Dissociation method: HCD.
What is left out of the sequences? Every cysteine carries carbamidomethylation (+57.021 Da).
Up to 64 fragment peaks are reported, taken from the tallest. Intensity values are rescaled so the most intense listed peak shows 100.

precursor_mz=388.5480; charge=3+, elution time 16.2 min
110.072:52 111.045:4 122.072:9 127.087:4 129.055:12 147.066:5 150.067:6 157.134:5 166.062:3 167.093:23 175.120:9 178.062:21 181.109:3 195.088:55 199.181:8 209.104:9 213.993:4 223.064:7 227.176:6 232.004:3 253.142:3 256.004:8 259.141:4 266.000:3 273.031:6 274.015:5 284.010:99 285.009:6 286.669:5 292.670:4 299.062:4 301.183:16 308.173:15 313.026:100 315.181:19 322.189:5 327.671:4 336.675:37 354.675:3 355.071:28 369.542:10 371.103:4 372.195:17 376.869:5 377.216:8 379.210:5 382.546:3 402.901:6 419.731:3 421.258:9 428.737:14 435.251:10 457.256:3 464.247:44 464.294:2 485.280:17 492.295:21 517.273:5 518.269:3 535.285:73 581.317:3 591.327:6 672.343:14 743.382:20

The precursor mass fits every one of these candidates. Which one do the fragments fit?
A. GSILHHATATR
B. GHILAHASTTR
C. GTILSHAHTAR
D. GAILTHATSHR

Best fit: B
Looking at matched b and y ions, we get 1 for A, 15 for B, 1 for C and 2 for D.

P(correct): 0.99
Matched peaks:
ion	m/z
y1+	175.12
y3+	377.22
y4+	464.25
y5+	535.29
y6+	672.34
y6++	336.68
y7+	743.38
y7++	372.20
y8++	428.74
y9++	485.28
y10+++	369.54
b2+	195.09
b3+	308.17
b4+	421.26
b5+	492.30
b6++	315.18
y2-NH3+	259.14
y5-H2O+	517.27
y6-H2O++	327.67
y8-H2O++	419.73
a2+	167.09
precursor-H2O+++	382.55
int(AH-CO)	181.11
int(IL-CO)	199.18
int(AH)	209.10
int(IL)	227.18
int(LAH)	322.19
imm(H)	110.07